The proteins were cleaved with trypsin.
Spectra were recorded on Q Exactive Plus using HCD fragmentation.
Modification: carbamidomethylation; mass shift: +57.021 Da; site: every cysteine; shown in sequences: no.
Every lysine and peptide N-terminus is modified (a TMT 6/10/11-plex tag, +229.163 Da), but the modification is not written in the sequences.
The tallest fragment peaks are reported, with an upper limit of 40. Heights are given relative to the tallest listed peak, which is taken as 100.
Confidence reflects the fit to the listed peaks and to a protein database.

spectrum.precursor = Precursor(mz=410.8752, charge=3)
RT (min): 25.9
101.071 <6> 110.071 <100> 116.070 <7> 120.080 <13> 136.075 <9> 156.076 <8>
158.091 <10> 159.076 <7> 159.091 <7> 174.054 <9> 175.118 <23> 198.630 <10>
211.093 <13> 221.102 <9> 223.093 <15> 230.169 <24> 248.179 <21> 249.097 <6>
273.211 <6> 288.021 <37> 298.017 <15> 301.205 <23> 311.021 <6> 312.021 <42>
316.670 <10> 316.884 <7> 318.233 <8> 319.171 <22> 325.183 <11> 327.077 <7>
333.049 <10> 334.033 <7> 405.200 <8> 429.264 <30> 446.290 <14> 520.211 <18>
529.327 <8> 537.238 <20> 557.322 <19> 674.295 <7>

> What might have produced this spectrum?
AQQHW(+31.99)GSR
Match probability: 90%
Lower-ranked matches: none in contention

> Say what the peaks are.
175.118 y1, 319.171 y3, 537.238 y4, 674.295 y5, 301.205 b1, 429.264 b2, 557.322 b3, 158.091 y1-NH3, 520.211 y4-NH3, 273.211 a1, 529.327 a3, 405.200 p-NH3+++, 101.071 Q immonium, 110.071 H immonium, 159.091 W immonium, 230.169 cleaved tag

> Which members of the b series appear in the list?
b1, b2 and b3.

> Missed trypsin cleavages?
No missed cleavages.

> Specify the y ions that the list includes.
y1, y3, y4 and y5.

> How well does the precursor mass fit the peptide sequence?
Error -5.4 ppm vs. calculated m/z 410.8774.